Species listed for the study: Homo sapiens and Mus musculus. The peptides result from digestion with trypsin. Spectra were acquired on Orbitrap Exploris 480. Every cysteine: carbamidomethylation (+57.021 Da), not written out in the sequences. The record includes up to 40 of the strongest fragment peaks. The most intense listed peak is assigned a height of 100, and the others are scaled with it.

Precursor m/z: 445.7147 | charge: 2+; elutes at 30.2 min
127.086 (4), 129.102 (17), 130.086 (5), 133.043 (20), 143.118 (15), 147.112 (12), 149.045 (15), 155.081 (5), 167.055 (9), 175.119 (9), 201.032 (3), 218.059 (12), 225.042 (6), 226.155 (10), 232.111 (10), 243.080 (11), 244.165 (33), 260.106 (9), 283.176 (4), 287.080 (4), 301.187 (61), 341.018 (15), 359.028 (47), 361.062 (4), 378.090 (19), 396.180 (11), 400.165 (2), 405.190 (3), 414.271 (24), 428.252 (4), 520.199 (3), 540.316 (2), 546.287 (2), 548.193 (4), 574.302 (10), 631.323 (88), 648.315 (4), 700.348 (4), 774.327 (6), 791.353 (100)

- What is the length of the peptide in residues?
  It contains 8 residues.

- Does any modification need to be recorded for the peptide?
  No reportable modification.

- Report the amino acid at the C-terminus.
  K = lysine.

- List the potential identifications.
  VCGCLGPK (prob. 99%)

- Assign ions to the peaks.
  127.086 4 GP-CO internal
129.102 17 y(1)-H2O+
130.086 5 y(1)-NH3+
133.043 20 imm. C(cam)
143.118 15 unknown
147.112 12 y(1)+
149.045 15 unknown
155.081 5 GP internal
167.055 9 unknown
175.119 9 unknown
201.032 3 unknown
218.059 12 CG internal
225.042 6 unknown
226.155 10 y(2)-H2O+
232.111 10 a(2)+
243.080 11 unknown
244.165 33 y(2)+
260.106 9 b(2)+
283.176 4 y(3)-H2O+
287.080 4 unknown
301.187 61 y(3)+
341.018 15 unknown
359.028 47 unknown
361.062 4 unknown
378.090 19 CGC internal
396.180 11 y(7)++
400.165 2 unknown
405.190 3 unknown
414.271 24 y(4)+
428.252 4 unknown
520.199 3 unknown
540.316 2 unknown
546.287 2 unknown
548.193 4 unknown
574.302 10 y(5)+
631.323 88 y(6)+
648.315 4 unknown
700.348 4 unknown
774.327 6 y(7)-NH3+
791.353 100 y(7)+

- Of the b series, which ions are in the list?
  b2.

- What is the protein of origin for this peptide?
  Programmed cell death protein 2 (PDCD2, Q16342, Homo sapiens), residues 137 to 144.

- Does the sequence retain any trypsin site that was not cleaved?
  None present.